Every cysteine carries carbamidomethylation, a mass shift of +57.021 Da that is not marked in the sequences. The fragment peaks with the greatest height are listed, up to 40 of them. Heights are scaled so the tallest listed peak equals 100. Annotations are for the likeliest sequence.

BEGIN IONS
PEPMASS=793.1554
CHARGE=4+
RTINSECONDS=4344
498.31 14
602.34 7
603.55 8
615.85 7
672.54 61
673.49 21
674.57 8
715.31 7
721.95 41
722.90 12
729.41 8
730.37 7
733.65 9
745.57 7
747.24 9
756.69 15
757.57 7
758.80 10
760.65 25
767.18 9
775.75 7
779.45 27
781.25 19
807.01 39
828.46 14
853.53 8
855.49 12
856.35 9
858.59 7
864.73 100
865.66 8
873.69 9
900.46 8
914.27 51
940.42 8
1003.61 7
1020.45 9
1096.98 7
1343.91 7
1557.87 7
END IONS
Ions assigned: 602.34 (y(6)), 673.49 (y(7) +A), 760.65 (y(8) +S), 873.69 (y(9) +L), 758.80 (y(16)++), 807.01 (y(17)++ +P), 864.73 (y(18)++ +D), 914.27 (y(19)++ +V), 498.31 (b(5)), 828.46 (b(8) +QMA), 615.85 (b(11)++ +CQN), 672.54 (b(12)++ +L), 721.95 (b(13)++ +V), 1557.87 (b(14) +D), 779.45 (b(14)++), 729.41 (a(7)), 855.49 (y(18)-H2O++ or y(9)-H2O), 674.57 (y(7) isotope)
Putative peptide: ANQAIQMACQNLVDPGSSPSQVLSAATIVAK [probable, 90%]
Monoisotopic mass: 3168.5907 Da; Error: +0.6 ppm; Backbone bonds with an ion: 11 of 30; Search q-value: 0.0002; Protein: Talin-2 (Tln2, Q71LX4); Position in protein: 1473-1503

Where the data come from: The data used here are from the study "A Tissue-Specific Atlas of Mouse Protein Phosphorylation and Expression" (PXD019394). The sample analysed here came from Mus musculus. Conditions of this sample: run type: fraction series; material: brain; extract: whole proteome, in-gel tryptic digest; fraction: 2. Proteins were subjected to digestion with trypsin. Instrument: LTQ Orbitrap (fragmentation by CID). Fragment m/z values are accurate only to about 0.5.